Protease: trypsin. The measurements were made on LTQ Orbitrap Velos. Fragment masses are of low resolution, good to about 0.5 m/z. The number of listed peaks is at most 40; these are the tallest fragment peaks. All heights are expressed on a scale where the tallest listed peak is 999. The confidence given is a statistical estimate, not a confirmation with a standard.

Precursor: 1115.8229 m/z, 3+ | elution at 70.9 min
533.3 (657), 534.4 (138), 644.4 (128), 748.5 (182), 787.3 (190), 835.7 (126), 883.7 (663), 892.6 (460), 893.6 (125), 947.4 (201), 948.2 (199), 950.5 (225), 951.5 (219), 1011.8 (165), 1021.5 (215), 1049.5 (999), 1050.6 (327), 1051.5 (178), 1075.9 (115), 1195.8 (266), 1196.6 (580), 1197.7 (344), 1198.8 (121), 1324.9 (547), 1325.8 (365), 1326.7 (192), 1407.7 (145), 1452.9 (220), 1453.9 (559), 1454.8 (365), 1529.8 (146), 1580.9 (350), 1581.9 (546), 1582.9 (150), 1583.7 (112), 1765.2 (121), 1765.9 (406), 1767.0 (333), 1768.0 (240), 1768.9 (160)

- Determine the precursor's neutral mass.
  The neutral mass is 3344.447 Da, from (m/z − 1.00728) × 3.

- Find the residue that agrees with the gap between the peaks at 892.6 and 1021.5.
  A difference of 128.9 is observed; it matches glutamate (E), residue mass 129.0.

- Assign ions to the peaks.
  533.3 → y5
748.5 → y7
835.7 → y8
892.6 → y9
1021.5 → y10
1195.8 → y11
1453.9 → y13
1581.9 → y14
1765.9 → y16
883.7 → y16++
1075.9 → y19++
787.3 → b6
950.5 → b7
1049.5 → b8
1196.6 → b9
1452.9 → b11
1580.9 → b12
644.4 → y6-NH3
947.4 → b15++ or y17++
1011.8 → y18++ or b16++
1324.9 → y12 or b10
534.4 → y5 isotope
893.6 → y9 isotope
1050.6 → b8 isotope
1197.7 → b9 isotope
1454.8 → y13 isotope
1582.9 → y14 isotope
1767.0 → y16 isotope

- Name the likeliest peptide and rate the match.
  #1 GNHYWEYVFQQQPSQEEC[+71.0371]EGSSQPAAFK (confidence 90%)

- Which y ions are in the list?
  y5, y7, y8, y9, y10, y11, y13, y14, y16 and y19.

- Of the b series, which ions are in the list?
  b6, b7, b8, b9, b11 and b12.

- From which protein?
  Uncharacterized protein (JEQ12_003274, A0A6P7EIG0), residues 269 to 296.